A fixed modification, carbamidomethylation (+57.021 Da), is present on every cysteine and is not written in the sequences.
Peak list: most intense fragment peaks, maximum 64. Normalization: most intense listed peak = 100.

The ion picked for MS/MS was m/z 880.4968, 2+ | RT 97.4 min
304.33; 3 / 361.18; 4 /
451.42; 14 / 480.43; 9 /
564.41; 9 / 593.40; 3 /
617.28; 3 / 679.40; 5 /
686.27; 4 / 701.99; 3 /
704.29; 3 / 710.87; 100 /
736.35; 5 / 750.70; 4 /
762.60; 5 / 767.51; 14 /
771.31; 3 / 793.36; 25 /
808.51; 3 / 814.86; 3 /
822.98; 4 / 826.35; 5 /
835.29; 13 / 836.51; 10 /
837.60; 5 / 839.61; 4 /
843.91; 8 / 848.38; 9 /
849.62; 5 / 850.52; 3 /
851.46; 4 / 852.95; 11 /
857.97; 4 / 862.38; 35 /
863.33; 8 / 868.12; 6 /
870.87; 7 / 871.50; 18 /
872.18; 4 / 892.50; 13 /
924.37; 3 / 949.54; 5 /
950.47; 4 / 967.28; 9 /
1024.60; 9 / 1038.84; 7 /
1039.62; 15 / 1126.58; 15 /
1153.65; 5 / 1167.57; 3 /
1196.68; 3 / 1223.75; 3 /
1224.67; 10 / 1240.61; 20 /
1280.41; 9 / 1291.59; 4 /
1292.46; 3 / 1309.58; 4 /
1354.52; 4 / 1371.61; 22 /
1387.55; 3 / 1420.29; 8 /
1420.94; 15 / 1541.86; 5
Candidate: LLIPVAEGMNEIWLR(+6)
Match confidence: 99%
PTMs: a heavy SILAC label on R15
Chemical formula: C75[13C]6H132N20O21S
Error: -0.4 ppm
Backbone bonds with an ion: 9 of 14
Organism: Mus musculus
Peak labels: 480.43 [y3 +WLR(+6)], 593.40 [y4 +I], 967.28 [y7 +MNE], 1024.60 [y8 +G], 1153.65 [y9 +E], 1224.67 [y10 +A], 1420.94 [y12 +PV], 710.87 [y12^2+], 767.51 [y13^2+ +I], 736.35 [b7], 793.36 [b8 +G], 924.37 [b9 +M], 1167.57 [b11 +NE], 949.54 [y7-18], 871.50 [prec-18^2+]

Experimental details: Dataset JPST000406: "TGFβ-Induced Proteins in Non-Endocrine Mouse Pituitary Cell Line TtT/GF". Source species: Mus musculus. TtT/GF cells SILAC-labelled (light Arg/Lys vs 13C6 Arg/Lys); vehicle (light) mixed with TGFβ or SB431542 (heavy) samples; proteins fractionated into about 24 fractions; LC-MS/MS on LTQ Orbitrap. Experimental condition: strain: TtT/GF; material: cultured cells; silac mix: vehicle (light) and SB431542 TGFβ receptor I inhibitor (heavy); fraction: fraction 4. The protease here was trypsin. Instrument for these spectra: LTQ Orbitrap. Fragment tolerance: 0.5 m/z.